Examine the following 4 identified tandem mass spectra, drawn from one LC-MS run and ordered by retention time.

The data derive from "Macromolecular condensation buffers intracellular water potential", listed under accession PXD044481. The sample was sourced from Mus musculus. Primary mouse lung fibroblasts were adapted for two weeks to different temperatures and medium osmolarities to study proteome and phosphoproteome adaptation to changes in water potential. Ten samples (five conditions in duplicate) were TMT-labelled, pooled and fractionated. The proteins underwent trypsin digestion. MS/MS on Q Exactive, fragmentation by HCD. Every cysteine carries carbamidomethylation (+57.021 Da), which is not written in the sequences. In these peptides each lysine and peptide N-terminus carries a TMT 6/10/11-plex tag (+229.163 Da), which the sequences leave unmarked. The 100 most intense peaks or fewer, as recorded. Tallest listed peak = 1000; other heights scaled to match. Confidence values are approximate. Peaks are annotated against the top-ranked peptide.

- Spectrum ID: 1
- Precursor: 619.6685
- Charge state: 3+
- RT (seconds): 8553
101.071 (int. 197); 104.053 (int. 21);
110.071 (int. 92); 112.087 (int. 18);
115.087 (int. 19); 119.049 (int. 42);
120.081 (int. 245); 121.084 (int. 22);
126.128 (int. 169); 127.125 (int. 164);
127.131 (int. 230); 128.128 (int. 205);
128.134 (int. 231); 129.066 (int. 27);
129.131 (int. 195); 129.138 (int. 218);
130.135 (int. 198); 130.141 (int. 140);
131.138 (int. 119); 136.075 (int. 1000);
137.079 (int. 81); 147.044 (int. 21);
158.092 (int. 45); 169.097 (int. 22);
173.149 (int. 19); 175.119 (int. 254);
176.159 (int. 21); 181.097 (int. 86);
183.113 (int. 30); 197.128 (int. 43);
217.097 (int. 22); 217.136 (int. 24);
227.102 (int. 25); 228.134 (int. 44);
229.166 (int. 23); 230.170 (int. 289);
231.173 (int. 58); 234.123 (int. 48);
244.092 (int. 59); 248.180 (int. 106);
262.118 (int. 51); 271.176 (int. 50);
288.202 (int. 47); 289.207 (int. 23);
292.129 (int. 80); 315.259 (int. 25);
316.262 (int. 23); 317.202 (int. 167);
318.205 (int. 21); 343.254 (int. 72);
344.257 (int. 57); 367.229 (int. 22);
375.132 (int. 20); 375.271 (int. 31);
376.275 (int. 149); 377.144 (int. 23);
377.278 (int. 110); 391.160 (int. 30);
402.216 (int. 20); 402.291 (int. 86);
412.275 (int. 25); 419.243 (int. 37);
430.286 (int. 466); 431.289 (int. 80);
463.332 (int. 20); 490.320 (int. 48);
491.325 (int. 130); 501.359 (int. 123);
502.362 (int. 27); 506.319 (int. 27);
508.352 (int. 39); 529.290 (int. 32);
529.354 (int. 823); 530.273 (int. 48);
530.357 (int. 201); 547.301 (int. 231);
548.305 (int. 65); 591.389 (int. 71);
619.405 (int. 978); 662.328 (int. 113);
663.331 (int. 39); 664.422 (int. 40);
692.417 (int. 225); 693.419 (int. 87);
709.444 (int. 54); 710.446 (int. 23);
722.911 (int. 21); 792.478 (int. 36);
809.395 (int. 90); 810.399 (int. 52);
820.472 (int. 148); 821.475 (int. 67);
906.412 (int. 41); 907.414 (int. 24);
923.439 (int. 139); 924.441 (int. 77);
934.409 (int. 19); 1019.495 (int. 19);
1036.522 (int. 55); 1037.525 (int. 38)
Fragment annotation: 175.119 -> y1 +R; 288.202 -> y2 +L; 419.243 -> y3 +M; 547.301 -> y4 +Q; 662.328 -> y5 +D; 809.395 -> y6 +F; 923.439 -> y7 +N; 1036.522 -> y8 +L; 317.202 -> b1 +S; 430.286 -> b2 +L; 529.354 -> b3 +V; 692.417 -> b4 +Y; 820.472 -> b5 +Q; 158.092 -> y1-17; 271.176 -> y2-17; 402.216 -> y3-17; 529.290 -> y4-18; 530.273 -> y4-17; 906.412 -> y7-17; 1019.495 -> y8-17; 412.275 -> b2-18; 402.291 -> a2; 501.359 -> a3; 664.422 -> a4; 792.478 -> a5; 228.134 -> int(LN); 234.123 -> int(NF-28); 244.092 -> int(DQ); 262.118 -> int(NF); 292.129 -> int(YQ); 375.132 -> int(DQM); 377.144 -> int(NFD); 391.160 -> int(FDQ); 101.071 -> imm(Q); 104.053 -> imm(M); 112.087 -> imm(R-17); 120.081 -> imm(F); 136.075 -> imm(Y); 230.170 -> whole tag; 126.128 -> reporter ion; 127.125 -> reporter ion; 127.131 -> reporter ion; 128.128 -> reporter ion; 128.134 -> reporter ion; 129.131 -> reporter ion; 129.138 -> reporter ion; 130.135 -> reporter ion; 130.141 -> reporter ion; 131.138 -> reporter ion; 121.084 -> imm(F) M+1; 137.079 -> imm(Y) M+1; 231.173 -> whole tag M+1; 318.205 -> b1 M+1; 431.289 -> b2 M+1; 502.362 -> a3 M+1; 530.357 -> b3 M+1; 548.305 -> y4 M+1; 663.331 -> y5 M+1; 693.419 -> b4 M+1; 810.399 -> y6 M+1; 821.475 -> b5 M+1; 907.414 -> y7-17 M+1; 924.441 -> y7 M+1; 1037.525 -> y8 M+1
Possible peptides:
  SLVYQLNFDQMLR selected as M+1	99%
Calculated mass: 1854.9865 Da

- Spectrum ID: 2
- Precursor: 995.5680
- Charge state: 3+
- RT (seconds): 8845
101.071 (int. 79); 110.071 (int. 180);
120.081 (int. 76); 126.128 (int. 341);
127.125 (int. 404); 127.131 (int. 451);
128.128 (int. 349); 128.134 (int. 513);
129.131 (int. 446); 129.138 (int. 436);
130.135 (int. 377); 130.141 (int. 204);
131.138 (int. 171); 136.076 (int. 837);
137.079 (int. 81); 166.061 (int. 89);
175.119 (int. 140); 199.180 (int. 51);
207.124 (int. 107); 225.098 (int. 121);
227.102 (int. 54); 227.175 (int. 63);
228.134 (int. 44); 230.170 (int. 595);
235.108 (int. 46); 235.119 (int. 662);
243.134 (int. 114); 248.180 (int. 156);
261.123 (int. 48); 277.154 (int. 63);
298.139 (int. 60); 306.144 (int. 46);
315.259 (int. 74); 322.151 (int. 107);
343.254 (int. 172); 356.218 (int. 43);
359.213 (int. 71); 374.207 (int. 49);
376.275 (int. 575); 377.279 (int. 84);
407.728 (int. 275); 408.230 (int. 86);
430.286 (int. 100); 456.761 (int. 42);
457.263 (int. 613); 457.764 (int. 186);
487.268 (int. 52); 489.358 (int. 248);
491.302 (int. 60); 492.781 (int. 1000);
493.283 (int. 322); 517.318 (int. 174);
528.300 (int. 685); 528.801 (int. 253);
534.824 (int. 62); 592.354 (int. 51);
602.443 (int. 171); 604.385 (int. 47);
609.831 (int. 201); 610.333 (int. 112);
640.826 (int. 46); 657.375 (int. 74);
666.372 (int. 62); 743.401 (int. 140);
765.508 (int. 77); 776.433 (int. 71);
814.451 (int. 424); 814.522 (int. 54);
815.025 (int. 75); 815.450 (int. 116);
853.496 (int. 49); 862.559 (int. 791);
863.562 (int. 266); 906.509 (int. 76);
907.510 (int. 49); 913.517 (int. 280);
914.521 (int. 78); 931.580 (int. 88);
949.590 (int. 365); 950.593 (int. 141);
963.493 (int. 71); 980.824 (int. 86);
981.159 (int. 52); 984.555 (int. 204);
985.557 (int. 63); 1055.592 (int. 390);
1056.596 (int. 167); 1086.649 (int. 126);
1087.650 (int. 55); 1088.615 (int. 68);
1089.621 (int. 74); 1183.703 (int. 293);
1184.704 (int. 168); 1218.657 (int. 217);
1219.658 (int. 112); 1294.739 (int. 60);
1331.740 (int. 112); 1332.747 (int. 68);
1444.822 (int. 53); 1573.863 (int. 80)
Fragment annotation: 376.275 -> y1 +K; 489.358 -> y2 +L; 602.443 -> y3 +L; 765.508 -> y4 +Y; 862.559 -> y5 +P; 949.590 -> y6 +S; 1086.649 -> y7 +H; 1183.703 -> y8 +P; 592.354 -> y8(2+); 343.254 -> b1 +L; 430.286 -> b2 +S; 517.318 -> b3 +S; 814.451 -> b6 +PEA; 913.517 -> b7 +V; 984.555 -> b8 +A; 1055.592 -> b9 +A; 1218.657 -> b10 +Y; 1331.740 -> b11 +L; 1444.822 -> b12 +L; 1573.863 -> b13 +E; 931.580 -> y6-18; 534.824 -> y7-18(2+); 1294.739 -> y9-17; 315.259 -> a1; 199.180 -> int(LL-28); 207.124 -> int(PH-28); 225.098 -> int(HS); 227.102 -> int(PE); 227.175 -> int(LL); 228.134 -> int(VQ); 235.108 -> int(AY); 235.119 -> int(PH); 243.134 -> int(LE); 261.123 -> int(PY); 277.154 -> int(YL); 298.139 -> int(PEA); 306.144 -> int(AAY); 322.151 -> int(PHS); 356.218 -> int(LLE); 374.207 -> int(PYL); 101.071 -> imm(Q); 110.071 -> imm(H); 136.076 -> imm(Y); 230.170 -> whole tag; 126.128 -> reporter ion; 127.125 -> reporter ion; 127.131 -> reporter ion; 128.128 -> reporter ion; 128.134 -> reporter ion; 129.131 -> reporter ion; 129.138 -> reporter ion; 130.135 -> reporter ion; 130.141 -> reporter ion; 131.138 -> reporter ion; 137.079 -> imm(Y) M+1; 377.279 -> y1 M+1; 815.450 -> b6 M+1; 863.562 -> y5 M+1; 914.521 -> b7 M+1; 950.593 -> y6 M+1; 985.557 -> b8 M+1; 1056.596 -> b9 M+1; 1087.650 -> y7 M+1; 1184.704 -> y8 M+1; 1219.658 -> b10 M+1; 1332.747 -> b11 M+1
Possible peptides:
  LSSPEAVAAYLLEVQPHSPYLLK selected as M+1	99%
Calculated mass: 2982.6836 Da

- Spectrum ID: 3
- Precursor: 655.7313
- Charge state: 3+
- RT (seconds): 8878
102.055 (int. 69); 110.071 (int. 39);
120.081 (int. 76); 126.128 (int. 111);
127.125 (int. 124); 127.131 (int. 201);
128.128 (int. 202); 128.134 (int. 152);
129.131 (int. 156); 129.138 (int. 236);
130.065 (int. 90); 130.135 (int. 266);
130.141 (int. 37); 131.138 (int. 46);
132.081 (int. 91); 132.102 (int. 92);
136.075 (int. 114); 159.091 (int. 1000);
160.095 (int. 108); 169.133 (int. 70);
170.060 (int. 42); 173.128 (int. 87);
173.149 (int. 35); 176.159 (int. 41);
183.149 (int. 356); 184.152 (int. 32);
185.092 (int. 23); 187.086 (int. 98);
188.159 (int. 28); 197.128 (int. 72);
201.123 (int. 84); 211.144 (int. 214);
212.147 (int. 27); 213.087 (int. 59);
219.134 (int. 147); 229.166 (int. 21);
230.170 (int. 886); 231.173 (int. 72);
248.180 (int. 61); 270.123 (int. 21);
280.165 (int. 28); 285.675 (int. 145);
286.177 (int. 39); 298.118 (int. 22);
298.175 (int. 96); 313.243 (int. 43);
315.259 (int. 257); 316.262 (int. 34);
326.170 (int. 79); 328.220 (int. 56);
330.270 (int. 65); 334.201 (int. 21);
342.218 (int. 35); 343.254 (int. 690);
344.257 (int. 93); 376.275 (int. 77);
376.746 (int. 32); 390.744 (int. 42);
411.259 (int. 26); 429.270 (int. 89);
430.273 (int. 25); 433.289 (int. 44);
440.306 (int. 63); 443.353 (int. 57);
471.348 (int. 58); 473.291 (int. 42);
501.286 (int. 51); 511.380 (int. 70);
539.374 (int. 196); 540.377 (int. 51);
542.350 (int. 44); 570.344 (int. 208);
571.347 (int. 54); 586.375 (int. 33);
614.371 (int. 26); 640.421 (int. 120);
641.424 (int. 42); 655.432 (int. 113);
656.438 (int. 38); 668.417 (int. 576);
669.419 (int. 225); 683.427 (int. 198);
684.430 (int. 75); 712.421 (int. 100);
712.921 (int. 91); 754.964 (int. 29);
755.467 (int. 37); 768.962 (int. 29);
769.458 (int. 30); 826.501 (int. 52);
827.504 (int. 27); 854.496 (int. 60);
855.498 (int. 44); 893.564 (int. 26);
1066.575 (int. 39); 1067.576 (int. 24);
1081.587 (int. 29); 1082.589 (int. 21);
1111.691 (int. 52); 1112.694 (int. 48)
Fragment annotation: 132.102 -> y1 +L; 219.134 -> y2 +S; 429.270 -> y4 +PL; 542.350 -> y5 +L; 1111.691 -> y8 +PDK; 343.254 -> b1 +L; 440.306 -> b2 +P; 539.374 -> b3 +V; 668.417 -> b4 +E; 854.496 -> b5 +W; 1066.575 -> b7 +PD; 712.421 -> b8(2+) +K; 768.962 -> b9(2+) +L; 201.123 -> y2-18; 411.259 -> y4-18; 315.259 -> a1; 511.380 -> a3; 640.421 -> a4; 826.501 -> a5; 169.133 -> int(PV-28); 183.149 -> int(LP-28); 185.092 -> int(PD-28); 197.128 -> int(PV); 211.144 -> int(LP); 213.087 -> int(PD); 280.165 -> int(PLS-18); 298.175 -> int(PLS); 326.170 -> int(PVE); 443.353 -> int(KL-28); 471.348 -> int(KL); 473.291 -> int(DK); 570.344 -> int(PDK); 586.375 -> int(DKL); 683.427 -> int(PDKL); 893.564 -> int(PDKLPL); 102.055 -> imm(E); 159.091 -> imm(W); 230.170 -> whole tag; 126.128 -> reporter ion; 127.125 -> reporter ion; 127.131 -> reporter ion; 128.128 -> reporter ion; 128.134 -> reporter ion; 129.131 -> reporter ion; 129.138 -> reporter ion; 130.135 -> reporter ion; 130.141 -> reporter ion; 131.138 -> reporter ion; 160.095 -> imm(W) M+1; 184.152 -> int(LP-28) M+1; 212.147 -> int(LP) M+1; 231.173 -> whole tag M+1; 316.262 -> a1 M+1; 344.257 -> b1 M+1; 430.273 -> y4 M+1; 540.377 -> b3 M+1; 571.347 -> int(PDK) M+1; 641.424 -> a4 M+1; 669.419 -> b4 M+1; 684.430 -> int(PDKL) M+1; 712.921 -> b8(2+) M+1; 769.458 -> b9(2+) M+1; 827.504 -> a5 M+1; 855.498 -> b5 M+1; 1067.576 -> b7 M+1; 1112.694 -> y8 M+1
Possible peptides:
  LPVEWPDKLPLSL	99%
Calculated mass: 1964.1752 Da
Cleavage: one end was not made by the enzyme

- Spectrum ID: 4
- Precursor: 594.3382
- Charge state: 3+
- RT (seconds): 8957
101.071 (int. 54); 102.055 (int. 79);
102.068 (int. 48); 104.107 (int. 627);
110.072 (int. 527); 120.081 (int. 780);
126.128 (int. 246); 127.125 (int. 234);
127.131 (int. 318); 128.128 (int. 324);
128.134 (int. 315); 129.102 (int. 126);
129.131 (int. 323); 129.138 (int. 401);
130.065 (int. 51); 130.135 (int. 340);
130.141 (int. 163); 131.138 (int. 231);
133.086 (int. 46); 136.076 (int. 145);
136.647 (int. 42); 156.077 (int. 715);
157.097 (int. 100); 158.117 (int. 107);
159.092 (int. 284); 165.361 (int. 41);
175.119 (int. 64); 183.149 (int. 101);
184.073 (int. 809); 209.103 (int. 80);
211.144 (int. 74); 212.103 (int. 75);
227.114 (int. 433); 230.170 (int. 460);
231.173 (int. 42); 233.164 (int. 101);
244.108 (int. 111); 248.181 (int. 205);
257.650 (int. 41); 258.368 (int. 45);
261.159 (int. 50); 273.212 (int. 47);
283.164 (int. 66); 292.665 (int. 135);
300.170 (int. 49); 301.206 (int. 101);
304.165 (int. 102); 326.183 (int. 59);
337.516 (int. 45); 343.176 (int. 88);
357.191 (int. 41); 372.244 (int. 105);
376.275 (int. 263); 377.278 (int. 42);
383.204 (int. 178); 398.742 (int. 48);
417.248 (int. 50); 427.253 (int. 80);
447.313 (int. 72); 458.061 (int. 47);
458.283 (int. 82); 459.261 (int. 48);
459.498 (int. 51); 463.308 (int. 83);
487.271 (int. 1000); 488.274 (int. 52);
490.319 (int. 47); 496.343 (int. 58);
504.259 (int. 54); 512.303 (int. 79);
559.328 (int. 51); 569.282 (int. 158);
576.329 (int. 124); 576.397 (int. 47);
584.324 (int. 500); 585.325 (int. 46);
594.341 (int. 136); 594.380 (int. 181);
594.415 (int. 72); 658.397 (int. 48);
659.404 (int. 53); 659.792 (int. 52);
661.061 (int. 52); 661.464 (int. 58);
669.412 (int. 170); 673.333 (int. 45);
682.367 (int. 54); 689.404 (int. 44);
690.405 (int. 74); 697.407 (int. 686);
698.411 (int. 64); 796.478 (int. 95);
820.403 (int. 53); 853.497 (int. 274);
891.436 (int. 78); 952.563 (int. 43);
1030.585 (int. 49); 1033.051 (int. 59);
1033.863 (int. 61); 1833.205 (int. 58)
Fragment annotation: 156.077 -> y1 +H; 227.114 -> y2 +A; 326.183 -> y3 +V; 383.204 -> y4 +G; 569.282 -> y5 +W; 682.367 -> y6 +L; 301.206 -> b1 +A; 372.244 -> b2 +A; 487.271 -> b3 +D; 584.324 -> b4 +P; 697.407 -> b5 +L; 796.478 -> b6 +V; 853.497 -> b7 +G; 952.563 -> b8 +V; 209.103 -> y2-18; 273.212 -> a1; 669.412 -> a5; 129.102 -> int(VG-28); 157.097 -> int(VG); 183.149 -> int(PL-28); 211.144 -> int(PL); 233.164 -> int(FL-28); 244.108 -> int(WG); 261.159 -> int(FL); 300.170 -> int(LW); 304.165 -> int(GVF); 343.176 -> int(WGV); 357.191 -> int(LWG); 417.248 -> int(GVFL); 504.259 -> int(FLWG); 110.072 -> imm(H); 120.081 -> imm(F); 159.092 -> imm(W); 230.170 -> whole tag; 126.128 -> reporter ion; 127.125 -> reporter ion; 127.131 -> reporter ion; 128.128 -> reporter ion; 128.134 -> reporter ion; 129.131 -> reporter ion; 129.138 -> reporter ion; 130.135 -> reporter ion; 130.141 -> reporter ion; 131.138 -> reporter ion; 231.173 -> whole tag M+1; 488.274 -> b3 M+1; 585.325 -> b4 M+1; 698.411 -> b5 M+1
Possible peptides:
  AADPLVGVFLWGVAH	99%
Calculated mass: 1779.9875 Da
Cleavage: one end was not made by the enzyme